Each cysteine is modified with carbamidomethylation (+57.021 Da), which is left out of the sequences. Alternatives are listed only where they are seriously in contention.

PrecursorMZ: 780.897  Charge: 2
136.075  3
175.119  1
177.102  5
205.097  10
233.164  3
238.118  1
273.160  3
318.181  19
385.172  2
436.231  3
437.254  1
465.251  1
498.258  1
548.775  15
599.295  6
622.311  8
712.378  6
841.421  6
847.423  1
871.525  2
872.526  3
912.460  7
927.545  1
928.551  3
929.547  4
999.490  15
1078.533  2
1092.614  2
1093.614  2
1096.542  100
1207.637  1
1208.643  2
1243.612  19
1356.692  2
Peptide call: GFIFPSAEIYGGFR
Estimated confidence: very strong
Could also be: -
Explained intensity: 89% | Precursor neutral mass: 1559.779 Da | Order not shown by the fragments: G1-F2, G11-F13
Assigned peaks:
1096.542	y10
1243.612	y11
318.181	b3
548.775	y10^2
999.490	y9
205.097	b2
622.311	y11^2
912.460	y8
841.421	y7
599.295	y5
712.378	y6
177.102	a2
436.231	y4
136.075	Imm-Y
1078.533	y10-H2O
385.172	internal PSAE
1356.692	y12
437.254	a4
175.119	y1
465.251	b4
498.258	internal PSAEI

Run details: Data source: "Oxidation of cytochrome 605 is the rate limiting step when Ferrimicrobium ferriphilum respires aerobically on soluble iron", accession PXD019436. Taxonomy: Ferrimicrobium acidiphilum DSM 19497. Recorded for this sample: strain: DSM 19497; material: cells. Cleaved with trypsin. Setup: Orbitrap Fusion, HCD.